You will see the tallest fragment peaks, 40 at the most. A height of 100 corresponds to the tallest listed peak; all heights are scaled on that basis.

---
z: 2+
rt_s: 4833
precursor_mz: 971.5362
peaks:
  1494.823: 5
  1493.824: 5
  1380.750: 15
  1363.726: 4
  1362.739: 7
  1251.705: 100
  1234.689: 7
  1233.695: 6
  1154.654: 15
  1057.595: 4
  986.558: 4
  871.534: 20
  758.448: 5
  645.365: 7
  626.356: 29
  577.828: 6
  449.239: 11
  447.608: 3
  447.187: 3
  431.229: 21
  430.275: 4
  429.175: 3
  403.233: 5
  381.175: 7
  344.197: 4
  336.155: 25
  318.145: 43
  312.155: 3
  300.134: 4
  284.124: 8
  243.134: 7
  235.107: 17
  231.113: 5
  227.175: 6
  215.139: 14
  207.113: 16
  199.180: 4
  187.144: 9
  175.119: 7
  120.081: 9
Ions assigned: 175.119 = y1, 430.275 = y4, 645.365 = y6, 758.448 = y7, 871.534 = y8, 986.558 = y9, 1057.595 = y10, 1154.654 = y11, 577.828 = y11^2, 1251.705 = y12, 626.356 = y12^2, 1380.750 = y13, 1493.824 = y14, 235.107 = b2, 336.155 = b3, 449.239 = b4, 1233.695 = y12-H2O, 1234.689 = y12-NH3, 1362.739 = y13-H2O, 1363.726 = y13-NH3, 318.145 = b3-H2O, 431.229 = b4-H2O, 207.113 = a2, 187.144 = int TL-CO, 199.180 = int LL-CO, 215.139 = int TL, 227.175 = int LL, 243.134 = int LE, 284.124 = int PAD, 381.175 = int PPAD, 120.081 = imm(F), 1494.823 = y14+i
First choice: SFTLLEPPADLLSQALAR
Probability: 99%
Chemical formula: C88H144N22O27 | Calculated mass: 1941.0571 Da | Precursor mass error: +0.4 ppm | Bond coverage: 13 of 17 | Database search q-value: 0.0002 | Source protein: Type IV pilus assembly protein PilM (Synpcc7942_2453, Q31KD6) | Measured neutral mass: 1941.058 Da

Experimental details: Sampled organism(s): Synechococcus elongatus PCC 7942 = FACHB-805. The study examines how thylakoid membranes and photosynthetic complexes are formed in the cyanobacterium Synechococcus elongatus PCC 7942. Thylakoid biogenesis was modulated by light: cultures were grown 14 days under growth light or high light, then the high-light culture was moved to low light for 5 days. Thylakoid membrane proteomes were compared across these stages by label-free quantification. Conditions of this sample: strain: PCC 7942; material: isolated thylakoid membranes; genotype: wild type; medium: BG11; treatment: growth light (40 µmol photons m-2 s-1); time: 14 days. Proteolysis was carried out with trypsin. Which instrument? Q Exactive.